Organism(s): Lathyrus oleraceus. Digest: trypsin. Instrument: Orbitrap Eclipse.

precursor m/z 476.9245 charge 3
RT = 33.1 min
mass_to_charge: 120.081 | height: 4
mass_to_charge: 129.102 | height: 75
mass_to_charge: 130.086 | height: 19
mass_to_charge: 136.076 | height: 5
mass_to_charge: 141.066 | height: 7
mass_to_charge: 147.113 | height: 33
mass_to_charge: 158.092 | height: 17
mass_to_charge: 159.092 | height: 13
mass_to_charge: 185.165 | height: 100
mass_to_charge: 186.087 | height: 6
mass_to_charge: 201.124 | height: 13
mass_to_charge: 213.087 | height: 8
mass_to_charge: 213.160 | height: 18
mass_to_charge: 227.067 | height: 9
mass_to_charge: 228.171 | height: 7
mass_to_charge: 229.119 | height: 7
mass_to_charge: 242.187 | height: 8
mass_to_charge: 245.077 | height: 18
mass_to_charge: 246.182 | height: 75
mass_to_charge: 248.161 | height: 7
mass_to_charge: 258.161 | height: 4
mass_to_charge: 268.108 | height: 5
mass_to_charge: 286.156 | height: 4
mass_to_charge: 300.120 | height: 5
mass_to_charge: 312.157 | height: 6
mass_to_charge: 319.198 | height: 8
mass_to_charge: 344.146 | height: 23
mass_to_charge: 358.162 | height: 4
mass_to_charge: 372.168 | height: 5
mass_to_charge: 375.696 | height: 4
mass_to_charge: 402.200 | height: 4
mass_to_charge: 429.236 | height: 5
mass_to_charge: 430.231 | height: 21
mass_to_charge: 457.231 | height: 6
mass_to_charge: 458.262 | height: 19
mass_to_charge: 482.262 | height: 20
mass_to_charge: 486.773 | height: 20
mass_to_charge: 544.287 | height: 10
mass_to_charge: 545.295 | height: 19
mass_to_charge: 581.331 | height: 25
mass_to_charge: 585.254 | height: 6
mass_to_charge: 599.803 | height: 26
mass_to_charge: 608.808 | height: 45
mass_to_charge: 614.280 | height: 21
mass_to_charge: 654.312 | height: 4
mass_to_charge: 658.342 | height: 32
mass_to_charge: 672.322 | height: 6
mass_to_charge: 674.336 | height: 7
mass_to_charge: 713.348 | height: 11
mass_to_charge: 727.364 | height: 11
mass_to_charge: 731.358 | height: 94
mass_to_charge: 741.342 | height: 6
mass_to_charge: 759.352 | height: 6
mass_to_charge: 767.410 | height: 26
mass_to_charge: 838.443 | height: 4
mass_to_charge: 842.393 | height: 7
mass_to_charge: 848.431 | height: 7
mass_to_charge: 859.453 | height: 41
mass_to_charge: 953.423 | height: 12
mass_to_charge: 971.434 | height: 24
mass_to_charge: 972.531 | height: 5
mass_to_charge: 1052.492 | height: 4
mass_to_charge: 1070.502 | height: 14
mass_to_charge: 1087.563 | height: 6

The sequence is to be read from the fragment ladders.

The 3+ precursor at m/z 476.9245 corresponds to a neutral mass of 1427.752 Da.

The y-ion series, read from the C-terminus, with a start of 19.018 (water plus a proton):
y1 147.113: +128.095 = K
y2 246.182: +99.069 = V
y4 458.262: +212.080 = a gap that could be D + P
y5 545.295: +87.033 = S
y6 674.336: +129.041 = E
y7 731.358: +57.022 = G
y8 859.453: +128.095 = K
y9 972.531: +113.078 = L/I
y10 1087.563: +115.032 = D
MH+ minus the last y ion: 341.20 = a gap of unknown composition

b series, read from the N-terminus, beginning at a proton (1.007):
b2 213.160: +212.153 = a gap that could be L/I + V
b4 457.231: +244.071 = a gap that could be D + E, or M(+15.99) + P

From b 213.160, y 1087.563 and the neutral mass: 129.04 = E

Combined: [212.153]EDLKGES[212.080]VK. These steps give only the mass of each gap. L is written for L/I.

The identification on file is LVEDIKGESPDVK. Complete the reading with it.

LV weighs 212.152, for the gap of 212.153.
PD weighs 212.080, for the gap of 212.080.
Total: 1427.751 Da calculated, 1427.752 Da from the precursor.

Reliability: almost certain, 99%
Labelled peaks:
y1	147.11
y2	246.18
y4	458.26
y5	545.30
y6	674.34
y7	731.36
y8	859.45
y8^2+	430.23
y9	972.53
y9^2+	486.77
y10	1087.56
y10^2+	544.29
y11^2+	608.81
y12^2+	658.34
b2	213.16
b4	457.23
y1-H2O	129.10
y1-NH3	130.09
y2-H2O	228.17
y7-H2O	713.35
y11-H2O^2+	599.80
a2	185.17
a4	429.24
int. VE-CO	201.12
int. PD	213.09
int. ED-H2O	227.07
int. VE	229.12
int. IK	242.19
int. ED	245.08
int. SPD	300.12
int. PDV	312.16
int. VED	344.15
int. EDI	358.16
int. KGES	402.20